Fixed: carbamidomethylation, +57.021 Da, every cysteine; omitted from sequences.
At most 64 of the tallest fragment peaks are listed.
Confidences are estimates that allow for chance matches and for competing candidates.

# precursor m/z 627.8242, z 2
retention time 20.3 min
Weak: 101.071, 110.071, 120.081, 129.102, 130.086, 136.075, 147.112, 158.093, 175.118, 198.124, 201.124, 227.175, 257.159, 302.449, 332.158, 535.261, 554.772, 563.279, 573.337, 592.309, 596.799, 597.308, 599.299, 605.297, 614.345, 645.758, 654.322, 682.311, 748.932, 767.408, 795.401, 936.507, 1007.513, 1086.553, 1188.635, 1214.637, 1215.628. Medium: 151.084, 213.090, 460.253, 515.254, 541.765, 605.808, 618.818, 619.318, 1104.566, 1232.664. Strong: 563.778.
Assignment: KPSFLTEM(+15.99)SAK (0.95)
Elemental formula: C55H91N13O18S
Matched intensity: 57%
Protein: Putative aryl-alcohol dehydrogenase AAD10 (AAD10, P47182)
Location: 273-283
Taxon: Saccharomyces cerevisiae
Neutral mass: 1253.634 Da
Order not fixed by the main ion series: S3-F4, T6-A10
Assignments: imm. F (120.081) | y(1)-H2O (129.102) | y(1)-NH3 (130.086) | y(1) (147.112) | y(2)-NH3 (201.124) | b(4) (460.253) | y(9)++ (515.254) | b(10)++ (554.772) | y(10)++ (563.778) | b(5) (573.337) | precursor-H2O++ (618.818) | precursor-NH3++ (619.318) | y(6) (682.311) | y(7) (795.401)

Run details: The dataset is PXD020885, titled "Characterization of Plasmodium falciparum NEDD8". Sample from Saccharomyces cerevisiae. The sample: strain: BY4741; material: anti-HA immunoprecipitate of cell lysate; genotype: wild type; treatment: anti-HA immunoprecipitation; medium: YPD; extract: in-gel tryptic digest. Digestion was done with trypsin. The spectra come from Q Exactive HF, and fragmentation was by HCD.